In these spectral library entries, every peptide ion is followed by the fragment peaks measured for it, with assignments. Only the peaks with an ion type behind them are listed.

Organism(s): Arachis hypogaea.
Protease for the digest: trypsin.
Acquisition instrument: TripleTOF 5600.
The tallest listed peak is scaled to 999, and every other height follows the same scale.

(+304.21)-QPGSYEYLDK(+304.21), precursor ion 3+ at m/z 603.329
136.076, 953 (Imm-Y) / 405.272, 106 (a1+) / 433.269, 999 (b1+)
451.321, 459 (y1+) / 566.353, 181 (y2+) / 587.337, 127 (b3+)
656.379, 133 (b4-H2O+) / 674.365, 106 (b4+) / 679.426, 175 (y3+)
819.442, 54 (b5-H2O+) / 837.457, 130 (b5+) / 842.495, 115 (y4+)
1129.539, 55 (b7+)
Estimated confidence: 0.99

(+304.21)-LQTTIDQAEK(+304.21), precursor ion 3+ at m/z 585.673
418.290, 790 (b1+) / 451.317, 999 (y1+) / 546.346, 354 (b2+)
580.364, 280 (y2+) / 647.405, 185 (b3+) / 651.401, 252 (y3+)
730.443, 455 (b4-H2O+) / 748.447, 177 (b4+) / 976.544, 125 (b6+)
Estimated confidence: 0.99

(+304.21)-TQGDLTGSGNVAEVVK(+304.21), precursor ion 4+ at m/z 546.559
305.212, 193 (whole tag) / 316.126, 54 (internal GSGN) / 406.256, 231 (b1+)
451.316, 833 (y1+) / 534.324, 57 (b2+) / 550.391, 311 (y2+)
591.341, 66 (b3+) / 649.463, 60 (y3+) / 688.344, 57 (b4-H2O+)
706.370, 999 (b4+) / 778.493, 98 (y4+) / 819.453, 121 (b5+)
849.532, 59 (y5+) / 902.480, 48 (b6-H2O+) / 920.490, 71 (b6+)
Estimated confidence: 0.99